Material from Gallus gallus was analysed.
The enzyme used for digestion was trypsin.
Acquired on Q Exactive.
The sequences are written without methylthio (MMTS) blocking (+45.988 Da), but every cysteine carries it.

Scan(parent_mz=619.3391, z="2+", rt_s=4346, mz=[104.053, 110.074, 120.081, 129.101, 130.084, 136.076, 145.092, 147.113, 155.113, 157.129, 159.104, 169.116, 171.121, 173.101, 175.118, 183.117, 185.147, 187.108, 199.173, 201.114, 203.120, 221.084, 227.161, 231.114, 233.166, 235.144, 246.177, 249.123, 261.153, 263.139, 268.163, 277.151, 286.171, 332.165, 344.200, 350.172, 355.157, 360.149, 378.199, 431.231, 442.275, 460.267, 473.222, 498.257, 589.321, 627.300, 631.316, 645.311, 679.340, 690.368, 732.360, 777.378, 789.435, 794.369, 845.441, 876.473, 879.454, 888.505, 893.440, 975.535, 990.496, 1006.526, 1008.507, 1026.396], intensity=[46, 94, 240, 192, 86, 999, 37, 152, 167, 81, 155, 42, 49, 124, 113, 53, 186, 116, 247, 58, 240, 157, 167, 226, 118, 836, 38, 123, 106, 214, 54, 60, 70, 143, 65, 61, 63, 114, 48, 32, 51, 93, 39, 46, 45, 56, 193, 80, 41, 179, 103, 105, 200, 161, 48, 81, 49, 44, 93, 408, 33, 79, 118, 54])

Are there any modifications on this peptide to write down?
No modification to report.

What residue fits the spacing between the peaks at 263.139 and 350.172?
That is a gap of 87.033, so it matches serine (S) (residue mass 87.032).

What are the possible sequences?
1. YVSVVTEEIAK, 99%

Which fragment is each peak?
130.08,y1-NH3
136.08,imm. Y
147.11,y1
235.14,a2
263.14,b2
332.17,b3-H2O
350.17,b3
431.23,b4-H2O
473.22,internal-TEEI
589.32,y5
690.37,y6
789.44,y7
888.51,y8
975.54,y9